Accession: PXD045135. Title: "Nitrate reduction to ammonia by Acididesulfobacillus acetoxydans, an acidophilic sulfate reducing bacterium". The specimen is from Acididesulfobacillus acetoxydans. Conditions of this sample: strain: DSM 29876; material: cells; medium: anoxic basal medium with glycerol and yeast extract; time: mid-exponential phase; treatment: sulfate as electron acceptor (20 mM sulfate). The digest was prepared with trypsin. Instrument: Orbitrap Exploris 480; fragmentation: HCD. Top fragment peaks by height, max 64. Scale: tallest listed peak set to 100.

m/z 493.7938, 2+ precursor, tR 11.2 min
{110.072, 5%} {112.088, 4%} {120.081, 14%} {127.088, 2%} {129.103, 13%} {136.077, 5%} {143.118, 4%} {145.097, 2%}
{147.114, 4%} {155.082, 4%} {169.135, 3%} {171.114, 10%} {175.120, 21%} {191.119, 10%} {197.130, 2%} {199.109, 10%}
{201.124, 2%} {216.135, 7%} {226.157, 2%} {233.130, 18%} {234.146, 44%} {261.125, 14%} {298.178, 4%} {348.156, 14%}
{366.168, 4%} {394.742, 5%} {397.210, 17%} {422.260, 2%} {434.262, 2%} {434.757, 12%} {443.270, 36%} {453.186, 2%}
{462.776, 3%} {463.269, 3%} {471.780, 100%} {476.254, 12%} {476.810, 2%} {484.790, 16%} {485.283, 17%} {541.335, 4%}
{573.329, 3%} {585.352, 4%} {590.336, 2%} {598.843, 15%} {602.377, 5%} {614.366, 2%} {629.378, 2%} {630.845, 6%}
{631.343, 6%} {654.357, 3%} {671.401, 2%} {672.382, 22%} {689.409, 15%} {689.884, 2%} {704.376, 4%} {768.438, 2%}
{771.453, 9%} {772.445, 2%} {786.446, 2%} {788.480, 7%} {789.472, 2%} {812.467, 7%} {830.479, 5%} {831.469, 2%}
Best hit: TPVSSALRR (prob. 0.99)
Modified residues: none
Precursor error: +6.2 ppm
Matched intensity: 36%
Protein: Uncharacterized protein (DEACI_4019, A0A8S0XD71)
Taxon: Acididesulfobacillus acetoxydans
Neutral mass: 985.573 Da
Order not shown by the fragments: S5-R8
Fragment matches:
  175.12 y1
  602.38 y5
  689.41 y6
  788.48 y7
  394.74 y7(2+)
  443.27 y8(2+)
  199.11 b2
  298.18 b3
  812.47 b8
  585.35 y5-NH3
  671.40 y6-H2O
  672.38 y6-NH3
  771.45 y7-NH3
  434.26 y8-H2O(2+)
  434.76 y8-NH3(2+)
  171.11 a2
  484.79 precursor-H2O(2+)
  485.28 precursor-NH3(2+)
  112.09 imm. R-NH3